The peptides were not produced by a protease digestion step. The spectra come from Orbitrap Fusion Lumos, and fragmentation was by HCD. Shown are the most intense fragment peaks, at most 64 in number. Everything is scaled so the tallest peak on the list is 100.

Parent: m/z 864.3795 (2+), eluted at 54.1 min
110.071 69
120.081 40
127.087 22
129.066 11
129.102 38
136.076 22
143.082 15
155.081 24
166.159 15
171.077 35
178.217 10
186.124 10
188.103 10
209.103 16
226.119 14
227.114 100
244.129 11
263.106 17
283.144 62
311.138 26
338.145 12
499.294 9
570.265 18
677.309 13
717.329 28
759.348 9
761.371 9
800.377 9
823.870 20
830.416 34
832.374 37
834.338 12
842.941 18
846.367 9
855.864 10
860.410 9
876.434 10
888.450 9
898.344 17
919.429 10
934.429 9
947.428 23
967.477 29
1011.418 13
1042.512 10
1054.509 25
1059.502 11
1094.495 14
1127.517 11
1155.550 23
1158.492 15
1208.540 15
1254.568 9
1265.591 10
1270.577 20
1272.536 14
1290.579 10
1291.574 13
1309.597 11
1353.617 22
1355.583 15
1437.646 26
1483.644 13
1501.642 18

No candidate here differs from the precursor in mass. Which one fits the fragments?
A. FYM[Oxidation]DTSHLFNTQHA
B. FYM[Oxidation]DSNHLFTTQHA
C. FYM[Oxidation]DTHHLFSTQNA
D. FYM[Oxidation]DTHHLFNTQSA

A, i.e. FYM[Oxidation]DTSHLFNTQHA. The matched b and y ions number 14 for A, 6 for B, 5 for C and 5 for D.

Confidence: almost certain
Interpreted peaks: 227.114 = y(2) | 110.071 = immonium H | 283.144 = a(2) | 120.081 = immonium F | 832.374 = parent-64^2 | 830.416 = y(7) | 967.477 = y(8) | 717.329 = y(6) | 1437.646 = b(12)-64 | 311.138 = b(2) | 1054.509 = y(9) | 1155.550 = y(10) | 947.428 = b(8)-64 | 136.076 = immonium Y | 1353.617 = y(12)-64 | 1270.577 = y(11) | 570.265 = y(5) | 1501.642 = b(12) | 898.344 = b(7) | 209.103 = y(2)-18 | 1208.540 = b(10)-64 | 1158.492 = b(9) | 1355.583 = b(11)-18 | 1094.495 = b(9)-64 | 1272.536 = b(10) | 1483.644 = b(12)-18 | 1011.418 = b(8) | 834.338 = b(7)-64 | 338.145 = y(3)-17 | 855.864 = parent-17^2